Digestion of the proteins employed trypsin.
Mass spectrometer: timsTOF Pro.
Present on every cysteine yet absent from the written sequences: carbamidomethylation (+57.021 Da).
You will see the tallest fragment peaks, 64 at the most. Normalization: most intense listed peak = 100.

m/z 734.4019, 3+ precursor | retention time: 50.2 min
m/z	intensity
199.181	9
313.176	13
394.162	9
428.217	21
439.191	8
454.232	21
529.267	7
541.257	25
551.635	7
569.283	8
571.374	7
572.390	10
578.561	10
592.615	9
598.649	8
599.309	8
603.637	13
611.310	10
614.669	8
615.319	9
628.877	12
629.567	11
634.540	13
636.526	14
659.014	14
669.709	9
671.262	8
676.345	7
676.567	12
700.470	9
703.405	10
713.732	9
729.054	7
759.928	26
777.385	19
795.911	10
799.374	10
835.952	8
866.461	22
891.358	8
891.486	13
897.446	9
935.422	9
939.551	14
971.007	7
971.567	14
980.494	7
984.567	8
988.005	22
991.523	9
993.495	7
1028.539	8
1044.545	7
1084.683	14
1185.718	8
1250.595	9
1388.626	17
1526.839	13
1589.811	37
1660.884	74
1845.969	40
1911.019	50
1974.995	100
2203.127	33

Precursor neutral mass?
Using (m/z − 1.00728) × 3, the mass is 2200.184 Da.

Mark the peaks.
199.181: a2
571.374: y5
628.877: y12++
866.461: y17++
971.567: y9
988.005: y19++
1044.545: y20++
1084.683: y10
1185.718: y11
1660.884: y16
1845.969: y18
1974.995: y19

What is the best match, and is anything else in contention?
LLENAAADM(+15.99)ATISGQKPLITK 99%

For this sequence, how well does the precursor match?
The theoretical m/z is 734.3997, which gives an error of +3.0 ppm.

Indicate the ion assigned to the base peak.
The peak at m/z 1974.995 is assigned to y19, which represents the last 19 residues (ENAAADMATISGQKPLITK), charge 1+.